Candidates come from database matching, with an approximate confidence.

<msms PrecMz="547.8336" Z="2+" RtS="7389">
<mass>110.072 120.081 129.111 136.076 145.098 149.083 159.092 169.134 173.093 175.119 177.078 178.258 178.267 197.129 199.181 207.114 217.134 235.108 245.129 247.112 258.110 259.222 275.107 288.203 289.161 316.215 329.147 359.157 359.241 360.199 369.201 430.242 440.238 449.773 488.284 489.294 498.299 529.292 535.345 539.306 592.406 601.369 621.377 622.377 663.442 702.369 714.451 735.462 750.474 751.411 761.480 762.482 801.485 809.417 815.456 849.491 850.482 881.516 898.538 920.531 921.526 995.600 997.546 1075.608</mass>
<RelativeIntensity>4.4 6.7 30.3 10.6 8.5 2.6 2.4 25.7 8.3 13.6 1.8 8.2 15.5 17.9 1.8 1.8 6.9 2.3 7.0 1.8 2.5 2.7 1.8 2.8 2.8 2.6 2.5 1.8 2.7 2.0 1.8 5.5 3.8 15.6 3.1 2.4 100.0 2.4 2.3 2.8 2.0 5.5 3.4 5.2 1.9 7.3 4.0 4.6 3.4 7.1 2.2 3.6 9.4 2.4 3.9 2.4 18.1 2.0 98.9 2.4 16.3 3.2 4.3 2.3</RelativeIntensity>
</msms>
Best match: VPPSLLEAIR (prob. 99%)
Chemical formula: C50H87N13O14 | Calculated monoisotopic mass: 1093.6495 Da | Explained intensity: 54% | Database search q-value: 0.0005 | Neutral mass: 1093.653 Da | Stretches of unproven order: none
Matched peaks: 175.119: y1 | 288.203: y2 | 359.241: y3 | 488.284: y4 | 601.369: y5 | 714.451: y6 | 801.485: y7 | 898.538: y8 | 449.773: y8^2 | 498.299: y9^2 | 197.129: b2 | 881.516: y8-NH3 | 489.294: y9-H2O^2 | 169.134: a2

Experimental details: Sample from Rhizobium etli CFN 42. Sample conditions: strain: CFN42; material: free-living cells; setting: free-living culture; time: 6 h growth; medium: minimal medium with ammonium chloride and succinate. Proteins were cut into peptides with trypsin. Acquired on LTQ with HCD.